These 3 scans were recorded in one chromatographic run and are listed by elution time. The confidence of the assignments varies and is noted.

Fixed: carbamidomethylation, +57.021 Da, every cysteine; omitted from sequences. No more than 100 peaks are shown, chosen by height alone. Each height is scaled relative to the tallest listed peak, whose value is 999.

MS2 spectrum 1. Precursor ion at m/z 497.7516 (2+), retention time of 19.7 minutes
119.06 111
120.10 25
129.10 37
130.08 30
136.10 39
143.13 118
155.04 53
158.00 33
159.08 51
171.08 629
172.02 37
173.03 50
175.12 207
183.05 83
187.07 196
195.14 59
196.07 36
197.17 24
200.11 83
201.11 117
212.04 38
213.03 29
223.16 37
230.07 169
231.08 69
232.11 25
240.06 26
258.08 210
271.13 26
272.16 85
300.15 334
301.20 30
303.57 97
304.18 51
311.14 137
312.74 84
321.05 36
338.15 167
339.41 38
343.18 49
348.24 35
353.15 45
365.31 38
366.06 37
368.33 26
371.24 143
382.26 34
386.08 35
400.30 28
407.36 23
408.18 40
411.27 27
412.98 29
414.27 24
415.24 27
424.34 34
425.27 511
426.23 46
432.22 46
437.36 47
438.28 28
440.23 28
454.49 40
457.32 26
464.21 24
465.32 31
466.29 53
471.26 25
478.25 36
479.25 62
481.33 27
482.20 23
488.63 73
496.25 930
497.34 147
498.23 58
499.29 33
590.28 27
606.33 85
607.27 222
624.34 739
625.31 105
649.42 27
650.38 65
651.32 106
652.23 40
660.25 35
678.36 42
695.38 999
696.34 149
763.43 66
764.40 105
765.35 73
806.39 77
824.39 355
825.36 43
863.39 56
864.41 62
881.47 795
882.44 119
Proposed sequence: [Acetyl]-EKAASYGAR [possible]; or EK[Acetyl]AASYGAR [unlikely]
The peaks do not settle the modification site.
Precursor neutral mass: 993.489 Da
Peak assignments (best match):
136.10	immonium Y
175.12	y1
272.16	a2
300.15	b2
312.74	y6^2
343.18	a3
353.15	b3-18
371.24	b3
425.27	b4-17
426.23	b4-17 isotope
466.29	y4
606.33	y6-18
607.27	y6-17
624.34	y6
625.31	y6 isotope
678.36	y7-17
695.38	y7
696.34	y7 isotope
806.39	y8-17

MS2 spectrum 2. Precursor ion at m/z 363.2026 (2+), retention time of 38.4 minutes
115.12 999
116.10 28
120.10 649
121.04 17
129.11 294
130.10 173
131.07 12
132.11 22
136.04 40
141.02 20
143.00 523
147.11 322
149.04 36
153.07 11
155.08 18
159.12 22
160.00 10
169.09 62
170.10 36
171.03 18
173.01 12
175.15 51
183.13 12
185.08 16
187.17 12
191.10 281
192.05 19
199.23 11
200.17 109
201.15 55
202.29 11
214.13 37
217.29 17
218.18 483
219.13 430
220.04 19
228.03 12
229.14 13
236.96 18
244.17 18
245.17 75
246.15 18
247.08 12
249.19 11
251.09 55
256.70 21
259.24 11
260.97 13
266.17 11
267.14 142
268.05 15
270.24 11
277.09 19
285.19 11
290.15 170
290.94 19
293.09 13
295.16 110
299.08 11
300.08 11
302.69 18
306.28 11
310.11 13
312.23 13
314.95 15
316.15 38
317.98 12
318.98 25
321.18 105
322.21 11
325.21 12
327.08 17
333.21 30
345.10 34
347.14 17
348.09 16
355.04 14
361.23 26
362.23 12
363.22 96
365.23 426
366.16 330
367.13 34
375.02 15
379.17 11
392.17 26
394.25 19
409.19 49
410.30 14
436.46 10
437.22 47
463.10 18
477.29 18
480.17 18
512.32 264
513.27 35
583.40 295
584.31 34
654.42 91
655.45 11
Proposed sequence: AAAFFAK [probable]
Share of listed intensity explained: 58%
Precursor neutral mass: 724.391 Da
Peak assignments:
115.12	a2
120.10	immonium F
129.11	y1-18
143.00	b2
147.11	y1
200.17	y2-18
214.13	b3
218.18	y2
256.70	y4^2
333.21	a4
365.23	y3
512.32	y4
513.27	y4 isotope
583.40	y5
584.31	y5 isotope
654.42	y6
655.45	y6 isotope

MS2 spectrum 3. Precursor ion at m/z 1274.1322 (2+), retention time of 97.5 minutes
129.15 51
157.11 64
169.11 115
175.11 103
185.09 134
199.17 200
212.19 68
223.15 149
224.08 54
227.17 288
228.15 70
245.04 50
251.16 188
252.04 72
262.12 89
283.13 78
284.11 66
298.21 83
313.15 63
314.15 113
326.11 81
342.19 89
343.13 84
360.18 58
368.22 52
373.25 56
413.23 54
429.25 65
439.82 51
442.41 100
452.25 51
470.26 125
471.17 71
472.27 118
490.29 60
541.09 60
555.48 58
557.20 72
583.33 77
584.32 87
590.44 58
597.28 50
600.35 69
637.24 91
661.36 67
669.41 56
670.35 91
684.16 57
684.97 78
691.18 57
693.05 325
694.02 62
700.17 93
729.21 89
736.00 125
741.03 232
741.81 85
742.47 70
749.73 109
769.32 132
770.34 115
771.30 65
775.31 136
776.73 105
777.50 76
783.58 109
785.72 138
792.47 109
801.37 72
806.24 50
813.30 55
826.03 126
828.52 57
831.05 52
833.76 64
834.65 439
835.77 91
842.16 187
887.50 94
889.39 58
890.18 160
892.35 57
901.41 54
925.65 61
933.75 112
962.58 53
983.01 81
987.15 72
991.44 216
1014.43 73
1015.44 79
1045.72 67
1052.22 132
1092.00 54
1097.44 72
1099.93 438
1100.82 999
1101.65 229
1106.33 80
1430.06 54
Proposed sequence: no confident match
Precursor neutral mass: 2546.250 Da

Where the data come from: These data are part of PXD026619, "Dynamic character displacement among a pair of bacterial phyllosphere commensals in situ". Species in the dataset: Rhizobium sp. Leaf68 and Sphingomonas sp. Leaf257. Cell pellets lysed in urea with sonication, reduced, alkylated, trypsin digested, C18 desalted; analysed by nanoUPLC on Orbitrap Fusion Tribrid, 3% ACN/0.1% FA resolubilization. Enzyme used for proteolysis: trypsin. Instrument used: Orbitrap Fusion. Fragmentation used: HCD. Fragment m/z values are accurate only to about 0.5.